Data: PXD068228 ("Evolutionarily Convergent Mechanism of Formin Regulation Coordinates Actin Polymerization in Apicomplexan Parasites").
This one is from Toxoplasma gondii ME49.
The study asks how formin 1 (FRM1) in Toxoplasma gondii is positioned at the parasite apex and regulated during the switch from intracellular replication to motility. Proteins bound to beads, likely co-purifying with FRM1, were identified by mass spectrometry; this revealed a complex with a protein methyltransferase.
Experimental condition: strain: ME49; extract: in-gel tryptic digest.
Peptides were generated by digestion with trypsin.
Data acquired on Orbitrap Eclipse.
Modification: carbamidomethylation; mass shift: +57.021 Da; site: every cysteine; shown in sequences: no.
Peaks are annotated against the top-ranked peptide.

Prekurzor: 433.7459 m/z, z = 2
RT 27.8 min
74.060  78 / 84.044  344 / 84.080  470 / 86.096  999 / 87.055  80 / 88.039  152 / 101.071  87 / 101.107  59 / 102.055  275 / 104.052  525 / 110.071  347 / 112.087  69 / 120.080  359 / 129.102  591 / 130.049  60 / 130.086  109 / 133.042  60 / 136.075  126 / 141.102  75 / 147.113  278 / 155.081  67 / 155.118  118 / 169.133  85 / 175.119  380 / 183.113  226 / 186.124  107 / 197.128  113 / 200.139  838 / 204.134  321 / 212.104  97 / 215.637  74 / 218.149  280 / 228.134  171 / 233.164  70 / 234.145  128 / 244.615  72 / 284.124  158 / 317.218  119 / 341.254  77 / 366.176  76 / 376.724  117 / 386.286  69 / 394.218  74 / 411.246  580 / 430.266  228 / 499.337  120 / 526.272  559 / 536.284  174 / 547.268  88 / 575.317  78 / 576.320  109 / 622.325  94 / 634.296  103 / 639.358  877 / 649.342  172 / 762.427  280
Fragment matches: 175.119 (y1 +R), 411.246 (y3 +HV), 526.272 (y4 +D), 639.358 (y5 +L), 376.724 (y6++ +L), 228.134 (b2 +NL), 394.218 (y3-NH3), 622.325 (y5-NH3), 87.055 (a1), 200.139 (a2), 366.176 (LDH internal), 86.096 (imm. L/I), 88.039 (imm. D), 110.071 (imm. H), 112.087 (imm. R-NH3)
Rank 1: NLLDHVR [very strong, 98%]
PTMs: none | Formula: C37H63N13O11 | Matched intensity: 43% | Bond coverage: 5 of 6 | Stretches of unproven order: H5-V6